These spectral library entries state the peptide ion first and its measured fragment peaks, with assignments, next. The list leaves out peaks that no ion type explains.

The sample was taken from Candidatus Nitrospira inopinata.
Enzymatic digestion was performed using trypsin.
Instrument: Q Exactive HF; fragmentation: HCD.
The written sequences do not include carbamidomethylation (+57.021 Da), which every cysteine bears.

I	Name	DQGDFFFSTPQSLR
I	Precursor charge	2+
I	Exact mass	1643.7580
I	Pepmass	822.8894
ProductMz  Rel. Int.  ion
935.4959  100  y(8)
788.4278  78  y(7)
1082.5646  73  y(9)
600.3475  62  y(5)
175.1194  58  y(1)
120.0812  44  F immonium
244.0933  40  b(2)
1229.6344  35  y(10)
1401.6838  29  y(12)
701.3954  25  y(6)
416.1419  20  b(4)
301.1150  16  b(3)
399.1148  14  b(4)-NH3
227.0668  13  b(2)-NH3
583.3210  12  y(5)-NH3
1344.6609  11  y(11)
288.2040  9  y(2)
284.0884  9  b(3)-NH3
320.1247  8  int. GDF
END
Certainty: 0.99